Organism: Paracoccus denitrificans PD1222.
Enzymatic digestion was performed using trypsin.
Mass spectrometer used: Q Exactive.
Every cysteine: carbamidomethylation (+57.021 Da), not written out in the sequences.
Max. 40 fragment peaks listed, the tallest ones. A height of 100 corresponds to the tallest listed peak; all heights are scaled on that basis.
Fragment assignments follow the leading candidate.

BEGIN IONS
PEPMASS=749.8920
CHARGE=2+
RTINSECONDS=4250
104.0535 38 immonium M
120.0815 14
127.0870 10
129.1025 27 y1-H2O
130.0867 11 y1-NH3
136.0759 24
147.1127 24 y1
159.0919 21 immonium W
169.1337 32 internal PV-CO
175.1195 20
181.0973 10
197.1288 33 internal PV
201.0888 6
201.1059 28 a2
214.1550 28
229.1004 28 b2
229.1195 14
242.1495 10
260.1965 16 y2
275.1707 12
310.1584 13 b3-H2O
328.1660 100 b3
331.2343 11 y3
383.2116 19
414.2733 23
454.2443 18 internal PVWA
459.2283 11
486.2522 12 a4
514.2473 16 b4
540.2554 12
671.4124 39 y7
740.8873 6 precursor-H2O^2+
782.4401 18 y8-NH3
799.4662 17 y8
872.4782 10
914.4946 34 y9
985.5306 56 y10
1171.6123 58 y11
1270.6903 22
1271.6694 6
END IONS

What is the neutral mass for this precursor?
1497.769 Da, the result of (m/z minus 1.00728) times 2.

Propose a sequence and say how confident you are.
MPVWADQPTAAALK (prob. 99%)

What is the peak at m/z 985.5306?
The annotation at m/z 985.5306 is y10, which stands for the last 10 residues (ADQPTAAALK), charge 1+.

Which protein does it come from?
Beta-lactamase domain protein (Pden_2147, A1B3Z5), residues 102 to 115.

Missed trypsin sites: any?
Count: 0.